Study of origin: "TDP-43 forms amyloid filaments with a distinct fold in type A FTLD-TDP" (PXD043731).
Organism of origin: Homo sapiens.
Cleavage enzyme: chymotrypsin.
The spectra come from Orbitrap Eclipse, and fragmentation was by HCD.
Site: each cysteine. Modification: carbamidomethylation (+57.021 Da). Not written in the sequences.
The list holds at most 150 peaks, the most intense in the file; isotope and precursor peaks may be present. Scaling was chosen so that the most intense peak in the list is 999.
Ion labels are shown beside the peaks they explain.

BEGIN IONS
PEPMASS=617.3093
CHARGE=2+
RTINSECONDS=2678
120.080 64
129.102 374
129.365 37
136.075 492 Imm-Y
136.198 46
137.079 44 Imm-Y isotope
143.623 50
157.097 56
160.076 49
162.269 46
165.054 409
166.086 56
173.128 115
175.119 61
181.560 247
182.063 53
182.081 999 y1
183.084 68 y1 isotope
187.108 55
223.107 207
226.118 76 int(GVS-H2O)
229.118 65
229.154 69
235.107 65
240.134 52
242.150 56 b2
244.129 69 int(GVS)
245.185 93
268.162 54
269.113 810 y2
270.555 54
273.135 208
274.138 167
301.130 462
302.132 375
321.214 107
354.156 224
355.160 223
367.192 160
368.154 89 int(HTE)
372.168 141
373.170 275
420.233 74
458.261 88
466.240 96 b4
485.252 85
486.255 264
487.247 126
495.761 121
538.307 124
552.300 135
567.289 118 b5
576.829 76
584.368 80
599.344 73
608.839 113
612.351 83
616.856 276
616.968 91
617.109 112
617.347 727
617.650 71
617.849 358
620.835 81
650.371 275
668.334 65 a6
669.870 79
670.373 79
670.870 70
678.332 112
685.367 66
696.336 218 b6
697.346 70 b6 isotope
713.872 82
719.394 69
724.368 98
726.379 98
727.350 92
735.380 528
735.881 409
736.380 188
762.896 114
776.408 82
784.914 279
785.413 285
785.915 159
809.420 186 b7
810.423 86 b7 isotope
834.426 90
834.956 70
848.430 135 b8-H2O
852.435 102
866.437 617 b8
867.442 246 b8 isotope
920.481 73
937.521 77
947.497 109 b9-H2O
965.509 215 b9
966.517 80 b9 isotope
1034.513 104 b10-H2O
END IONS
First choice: LQSHTEIGVSY (99%)
Modified residues: none | Chemical formula: C54H84N14O19 | Mass error: +0.3 ppm | Explained intensity: 31% | Cleavages seen: 8 of 10 | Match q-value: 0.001 | From protein: Kalirin (KALRN, O60229) | Organism: Homo sapiens | Residues the ladder does not order: L1-Q2, S3-H4